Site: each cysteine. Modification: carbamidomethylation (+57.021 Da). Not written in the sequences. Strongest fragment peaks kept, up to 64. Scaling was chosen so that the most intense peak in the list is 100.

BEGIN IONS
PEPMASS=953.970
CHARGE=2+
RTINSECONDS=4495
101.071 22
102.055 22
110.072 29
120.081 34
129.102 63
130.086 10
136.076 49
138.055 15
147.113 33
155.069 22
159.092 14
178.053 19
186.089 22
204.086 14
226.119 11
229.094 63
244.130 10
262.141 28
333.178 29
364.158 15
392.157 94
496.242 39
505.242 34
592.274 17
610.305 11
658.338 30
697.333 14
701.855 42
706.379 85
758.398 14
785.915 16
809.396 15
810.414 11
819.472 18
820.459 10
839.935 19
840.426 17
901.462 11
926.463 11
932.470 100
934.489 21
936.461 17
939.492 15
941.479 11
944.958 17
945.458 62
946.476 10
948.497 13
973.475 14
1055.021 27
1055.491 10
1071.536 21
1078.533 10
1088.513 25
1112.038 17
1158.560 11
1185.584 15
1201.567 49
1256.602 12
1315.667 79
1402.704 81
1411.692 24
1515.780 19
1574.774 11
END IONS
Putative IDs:
1. [Carbamyl]-GQYISPFHDIPIYADK - 0.85
Modifications: carbamylation on the N-terminus | Chemical formula: C89H127N21O26 | Theoretical neutral mass: 1905.9261 Da | Share of listed intensity explained: 64% | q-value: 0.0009 | Organism: Homo sapiens
Fragment matches: 101.071 = imm(Q); 110.072 = imm(H); 120.081 = imm(F); 129.102 = y1-H2O; 130.086 = y1-NH3; 136.076 = imm(Y); 147.113 = y1; 229.094 = b2; 244.130 = y2-H2O; 262.141 = y2; 333.178 = y3; 392.157 = b3; 496.242 = y4; 505.242 = b4; 592.274 = b5; 658.338 = y11++; 701.855 = y12++; 706.379 = y6; 758.398 = y13++; 839.935 = y14++; 934.489 = y8; 944.958 = prec-H2O++; 945.458 = prec-NH3++; 1201.567 = b10; 1315.667 = y11; 1402.704 = y12; 1411.692 = b12; 1515.780 = y13; 1574.774 = b13

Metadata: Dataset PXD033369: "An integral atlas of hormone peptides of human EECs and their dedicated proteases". Material from Homo sapiens was analysed. Peptides were generated by digestion with trypsin. Run on Orbitrap Exploris 480.